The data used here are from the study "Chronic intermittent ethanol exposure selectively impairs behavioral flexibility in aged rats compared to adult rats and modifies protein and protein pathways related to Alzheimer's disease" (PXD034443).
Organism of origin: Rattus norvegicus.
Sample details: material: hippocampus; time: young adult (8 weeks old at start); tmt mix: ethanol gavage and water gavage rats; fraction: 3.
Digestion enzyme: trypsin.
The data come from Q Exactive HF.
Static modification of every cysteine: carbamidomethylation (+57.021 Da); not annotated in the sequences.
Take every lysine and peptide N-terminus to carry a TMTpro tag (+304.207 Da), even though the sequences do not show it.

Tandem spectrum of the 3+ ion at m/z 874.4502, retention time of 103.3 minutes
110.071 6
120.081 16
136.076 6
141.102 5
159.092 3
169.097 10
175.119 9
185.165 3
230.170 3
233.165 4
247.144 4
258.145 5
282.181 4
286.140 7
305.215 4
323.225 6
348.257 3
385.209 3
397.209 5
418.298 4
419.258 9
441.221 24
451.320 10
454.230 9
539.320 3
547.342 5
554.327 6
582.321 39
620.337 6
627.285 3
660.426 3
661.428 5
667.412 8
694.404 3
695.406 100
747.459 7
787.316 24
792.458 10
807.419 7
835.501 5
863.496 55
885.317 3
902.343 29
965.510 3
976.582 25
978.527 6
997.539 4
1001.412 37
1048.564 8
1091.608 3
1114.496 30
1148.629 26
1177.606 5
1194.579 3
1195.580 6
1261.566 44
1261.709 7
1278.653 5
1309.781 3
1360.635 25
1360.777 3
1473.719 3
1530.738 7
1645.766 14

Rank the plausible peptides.
NYLPAIN(deam)GIVFLVDCADHER
Reliability: 99%

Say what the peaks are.
110.071: immonium H | 120.081: immonium F | 136.076: immonium Y | 141.102: int. PA-CO | 169.097: int. PA | 175.119: y1 | 247.144: int. VF | 282.181: int. LPA | 286.140: int. IN(deam)G | 305.215: tag ion | 385.209: int. N(deam)GIV | 397.209: int. PAIN(deam) | 419.258: b1 | 441.221: y3 | 454.230: int. PAIN(deam)G | 554.327: a2 | 582.321: b2 | 627.285: y5 | 667.412: a3 | 695.406: b3 | 787.316: y6 | 792.458: b4 | 835.501: a5 | 863.496: b5 | 885.317: y7-NH3 | 902.343: y7 | 976.582: b6 | 1001.412: y8 | 1091.608: b7 | 1114.496: y9 | 1148.629: b8 | 1261.566: y10 | 1261.709: b9 | 1360.635: y11 | 1360.777: b10 | 1473.719: y12 | 1530.738: y13 | 1645.766: y14

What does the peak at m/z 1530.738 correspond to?
m/z 1530.738 is identified as y13, representing the last 13 residues (GIVFLVDCADHER), charge 1+.